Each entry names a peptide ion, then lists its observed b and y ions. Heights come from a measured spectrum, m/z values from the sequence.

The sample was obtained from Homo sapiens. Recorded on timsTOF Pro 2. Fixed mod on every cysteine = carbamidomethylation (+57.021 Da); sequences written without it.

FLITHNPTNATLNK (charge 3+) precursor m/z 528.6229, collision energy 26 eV
mz[261.156]=771 <y(2)>
mz[261.160]=928 <b(2)>
mz[374.240]=855 <y(3)>
mz[429.738]=1000 <y(8)++>
mz[475.287]=578 <y(4)>
mz[486.759]=699 <y(9)++>
mz[546.325]=120 <y(5)>
mz[555.289]=470 <y(10)++>
mz[555.291]=614 <b(10)++>
mz[605.812]=145 <y(11)++>
mz[605.814]=940 <b(11)++>
mz[660.367]=253 <y(6)>
mz[662.354]=554 <y(12)++>
mz[662.356]=759 <b(12)++>
mz[718.896]=313 <y(13)++>
mz[726.393]=410 <b(6)>
mz[823.446]=663 <b(7)>
mz[858.468]=120 <y(8)>
mz[972.511]=133 <y(9)>
mz[1109.570]=723 <y(10)>
mz[1109.574]=265 <b(10)>

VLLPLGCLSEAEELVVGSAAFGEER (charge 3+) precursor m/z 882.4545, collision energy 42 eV
mz[213.160]=765 <b(2)>
mz[423.297]=204 <b(4)>
mz[490.226]=551 <y(4)>
mz[637.294]=347 <y(5)>
mz[708.331]=531 <y(6)>
mz[753.433]=439 <b(7)>
mz[779.368]=275 <y(7)>
mz[866.400]=827 <y(8)>
mz[923.422]=1000 <y(9)>
mz[1022.490]=102 <y(10)>
mz[1121.559]=235 <y(11)>
mz[1153.629]=224 <b(11)>
mz[1282.671]=367 <b(12)>
mz[1411.714]=214 <b(13)>

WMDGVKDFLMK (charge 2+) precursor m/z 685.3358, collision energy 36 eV
mz[278.153]=473 <y(2)>
mz[318.127]=527 <b(2)>
mz[391.237]=554 <y(3)>
mz[490.175]=149 <b(4)>
mz[538.306]=149 <y(4)>
mz[589.244]=487 <b(5)>
mz[653.333]=446 <y(5)>
mz[717.339]=351 <b(6)>
mz[781.428]=176 <y(6)>
mz[832.366]=1000 <b(7)>
mz[937.518]=189 <y(8)>
mz[1052.544]=351 <y(9)>
mz[1092.518]=311 <b(9)>
mz[1183.585]=703 <y(10)>

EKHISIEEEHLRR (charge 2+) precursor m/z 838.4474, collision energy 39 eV
mz[258.145]=1000 <b(2)>
mz[595.320]=646 <b(5)>
mz[837.446]=569 <b(7)>
mz[839.448]=969 <y(6)>
mz[1345.675]=646 <b(11)>
mz[1418.750]=169 <y(11)>

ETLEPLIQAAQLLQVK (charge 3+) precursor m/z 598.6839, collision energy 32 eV
mz[231.098]=745 <b(2)>
mz[344.182]=428 <b(3)>
mz[487.324]=245 <y(4)>
mz[570.277]=765 <b(5)>
mz[600.408]=439 <y(5)>
mz[683.361]=1000 <b(6)>
mz[728.466]=582 <y(6)>
mz[796.445]=214 <b(7)>
mz[799.504]=623 <y(7)>
mz[870.541]=521 <y(8)>
mz[924.504]=245 <b(8)>
mz[1111.683]=112 <y(10)>

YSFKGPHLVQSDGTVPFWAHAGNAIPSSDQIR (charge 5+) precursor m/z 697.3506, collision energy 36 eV
mz[251.103]=170 <b(2)>
mz[288.203]=148 <y(2)>
mz[353.180]=74 <y(6)++>
mz[401.706]=358 <y(7)++>
mz[409.203]=205 <b(7)++>
mz[416.262]=205 <y(3)>
mz[465.745]=489 <b(8)++>
mz[515.279]=415 <b(9)++>
mz[531.289]=62 <y(4)>
mz[579.299]=392 <y(11)++>
mz[579.309]=216 <b(10)++>
mz[583.287]=119 <b(5)>
mz[614.818]=335 <y(12)++>
mz[618.321]=239 <y(5)>
mz[622.825]=545 <b(11)++>
mz[680.338]=165 <b(12)++>
mz[680.340]=136 <b(6)>
mz[705.353]=489 <y(6)>
mz[708.849]=216 <b(13)++>
mz[759.373]=216 <b(14)++>
mz[802.405]=1000 <y(7)>
mz[811.905]=335 <y(15)++>
mz[817.399]=57 <b(7)>
mz[930.483]=62 <b(8)>
mz[933.966]=318 <y(17)++>
mz[1029.552]=193 <b(9)>
mz[1157.591]=136 <y(11)>
mz[1228.628]=57 <y(12)>
mz[1244.642]=392 <b(11)>
mz[1359.669]=256 <b(12)>

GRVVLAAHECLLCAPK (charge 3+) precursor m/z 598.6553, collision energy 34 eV
mz[214.130]=300 <b(2)>
mz[244.166]=639 <y(2)>
mz[315.203]=350 <y(3)>
mz[402.746]=183 <b(8)++>
mz[412.267]=250 <b(4)>
mz[467.267]=67 <b(9)++>
mz[475.233]=294 <y(4)>
mz[525.351]=333 <b(5)>
mz[547.282]=1000 <b(10)++>
mz[564.270]=556 <y(9)++>
mz[588.317]=78 <y(5)>
mz[596.388]=672 <b(6)>
mz[603.824]=339 <b(11)++>
mz[635.308]=395 <y(11)++>
mz[660.366]=122 <b(12)++>
mz[667.425]=672 <b(7)>
mz[701.401]=61 <y(6)>
mz[775.900]=183 <b(14)++>
mz[804.484]=189 <b(8)>
mz[861.432]=294 <y(7)>
mz[933.526]=72 <b(9)>
mz[990.475]=56 <y(8)>
mz[1206.641]=233 <b(11)>
mz[1319.725]=233 <b(12)>

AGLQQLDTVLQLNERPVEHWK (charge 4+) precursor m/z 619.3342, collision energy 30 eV
mz[333.192]=843 <y(2)>
mz[470.251]=829 <y(3)>
mz[498.267]=743 <b(5)>
mz[597.804]=429 <y(9)++>
mz[611.351]=543 <b(6)>
mz[654.346]=457 <y(10)++>
mz[718.376]=1000 <y(11)++>
mz[726.378]=557 <b(7)>
mz[774.918]=486 <y(12)++>
mz[827.426]=457 <b(8)>
mz[874.976]=386 <y(14)++>
mz[926.494]=643 <b(9)>
mz[1053.061]=600 <y(17)++>
mz[1071.569]=143 <b(19)++>
mz[1194.601]=958 <y(9)>

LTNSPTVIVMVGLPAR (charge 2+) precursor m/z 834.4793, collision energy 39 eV
mz[329.182]=436 <b(3)>
mz[343.209]=182 <y(3)>
mz[416.214]=873 <b(4)>
mz[456.293]=836 <y(4)>
mz[513.267]=236 <b(5)>
mz[513.314]=927 <y(5)>
mz[612.383]=563 <y(6)>
mz[713.383]=218 <b(7)>
mz[743.423]=800 <y(7)>
mz[826.467]=236 <b(8)>
mz[842.492]=491 <y(8)>
mz[955.576]=418 <y(9)>
mz[1054.644]=709 <y(10)>
mz[1252.745]=1000 <y(12)>

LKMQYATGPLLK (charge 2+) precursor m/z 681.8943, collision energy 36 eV
mz[373.281]=1000 <y(3)>
mz[501.285]=611 <b(4)>
mz[527.355]=792 <y(5)>
mz[699.440]=597 <y(7)>
mz[862.503]=319 <y(8)>
mz[1121.602]=153 <y(10)>

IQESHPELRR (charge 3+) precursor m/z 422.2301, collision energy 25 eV
mz[335.703]=333 <y(5)++>
mz[404.233]=1000 <y(6)++>
mz[444.304]=284 <y(3)>
mz[447.749]=617 <y(7)++>
mz[512.270]=370 <y(8)++>
mz[573.347]=383 <y(4)>
mz[576.299]=704 <y(9)++>
mz[670.399]=914 <y(5)>
mz[821.379]=481 <b(7)>

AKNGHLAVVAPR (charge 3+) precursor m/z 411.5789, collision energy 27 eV
mz[271.176]=526 <y(5)++>
mz[396.230]=487 <b(8)++>
mz[442.277]=855 <y(4)>
mz[481.283]=316 <b(10)++>
mz[508.263]=790 <b(5)>
mz[541.346]=329 <y(5)>
mz[612.383]=1000 <y(6)>
mz[621.347]=671 <b(6)>
mz[692.384]=434 <b(7)>
mz[725.467]=145 <y(7)>

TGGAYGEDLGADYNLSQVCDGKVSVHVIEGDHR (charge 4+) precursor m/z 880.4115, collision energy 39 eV
mz[216.098]=186 <b(3)>
mz[287.135]=218 <b(4)>
mz[312.178]=346 <y(2)>
mz[450.198]=83 <b(5)>
mz[481.744]=1000 <y(8)++>
mz[484.226]=590 <y(4)>
mz[507.220]=70 <b(6)>
mz[574.794]=449 <y(10)++>
mz[613.269]=269 <y(5)>
mz[624.328]=256 <y(11)++>
mz[636.262]=353 <b(7)>
mz[716.886]=179 <y(13)++>
mz[726.353]=526 <y(6)>
mz[751.289]=154 <b(8)>
mz[774.400]=295 <y(14)++>
mz[825.421]=167 <y(7)>
mz[854.415]=289 <y(15)++>
mz[864.373]=70 <b(9)>
mz[903.949]=70 <y(16)++>
mz[921.395]=237 <b(10)>
mz[962.480]=289 <y(8)>
mz[967.979]=244 <y(17)++>
mz[992.432]=64 <b(11)>
mz[1011.495]=128 <y(18)++>
mz[1068.037]=410 <y(19)++>
mz[1107.459]=173 <b(12)>
mz[1148.581]=237 <y(10)>
mz[1247.649]=340 <y(11)>
mz[1264.103]=333 <y(22)++>
mz[1270.522]=289 <b(13)>
mz[1299.622]=333 <y(23)++>
mz[1328.133]=147 <y(24)++>
mz[1384.565]=314 <b(14)>

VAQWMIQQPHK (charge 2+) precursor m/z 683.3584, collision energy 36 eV
mz[284.172]=425 <y(2)>
mz[299.171]=708 <b(3)>
mz[381.224]=842 <y(3)>
mz[485.251]=392 <b(4)>
mz[509.283]=342 <y(4)>
mz[616.291]=242 <b(5)>
mz[637.342]=300 <y(5)>
mz[729.375]=83 <b(6)>
mz[750.426]=1000 <y(6)>
mz[857.434]=458 <b(7)>
mz[881.466]=992 <y(7)>
mz[1067.546]=392 <y(8)>
mz[1082.545]=200 <b(9)>
mz[1195.604]=250 <y(9)>
mz[1219.604]=525 <b(10)>